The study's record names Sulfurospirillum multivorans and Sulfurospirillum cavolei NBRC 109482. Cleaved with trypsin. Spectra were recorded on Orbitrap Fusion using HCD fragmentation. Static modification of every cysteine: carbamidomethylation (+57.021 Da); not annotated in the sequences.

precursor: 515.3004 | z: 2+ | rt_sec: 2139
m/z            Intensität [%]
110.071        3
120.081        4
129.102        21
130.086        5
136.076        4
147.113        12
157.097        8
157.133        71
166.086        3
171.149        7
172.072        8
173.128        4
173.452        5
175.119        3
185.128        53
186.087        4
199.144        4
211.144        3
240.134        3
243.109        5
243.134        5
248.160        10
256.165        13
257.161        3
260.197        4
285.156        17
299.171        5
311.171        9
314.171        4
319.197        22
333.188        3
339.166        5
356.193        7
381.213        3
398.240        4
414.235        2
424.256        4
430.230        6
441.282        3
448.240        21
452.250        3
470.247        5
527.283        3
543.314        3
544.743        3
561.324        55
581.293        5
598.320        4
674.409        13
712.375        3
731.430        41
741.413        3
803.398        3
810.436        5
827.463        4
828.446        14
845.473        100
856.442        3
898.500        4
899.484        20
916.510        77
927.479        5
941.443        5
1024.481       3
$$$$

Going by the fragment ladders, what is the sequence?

The 2+ precursor at m/z 515.3004 corresponds to a neutral mass of 1028.586 Da.

Beginning at water plus a proton (19.018), read the y ions from the C-terminus:
y1 147.113: +128.095 = K
y2 248.160: +101.047 = T
y3 319.197: +71.037 = A
y4 448.240: +129.043 = E
y5 561.324: +113.084 = L/I
y6 674.409: +113.085 = L/I
y7 731.430: +57.021 = G
y8 845.473: +114.043 = N
y9 916.510: +71.037 = A
Step from the last y ion to MH+: 113.08 = L/I

Take a proton (1.007) as the start and read the b series from the N-terminus:
b2 185.128: +184.121 = a mass that would fit A + L/I
b3 299.171: +114.043 = N
b4 356.193: +57.022 = G

matched_peptide = IANGILEATK; calculated_mass = 1028.587 Da. The ladders do not distinguish L from I.

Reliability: 0.99
Ion assignments: y1-H2O (129.10), y1-NH3 (130.09), y1 (147.11), a2 (157.13), int NG (172.07), b2 (185.13), int AN (186.09), int ANG (243.11), int LE (243.13), y2 (248.16), int NGI (285.16), b3 (299.17), int LEA (314.17), y3 (319.20), b4-NH3 (339.17), b4 (356.19), int NGIL (398.24), y8-H2O++ (414.24), y4-H2O (430.23), y4 (448.24), b5-NH3 (452.25), y5-H2O (543.31), y5 (561.32), y6 (674.41), y7 (731.43), y8-H2O (827.46), y8-NH3 (828.45), y8 (845.47), y9-H2O (898.50), y9-NH3 (899.48), y9 (916.51)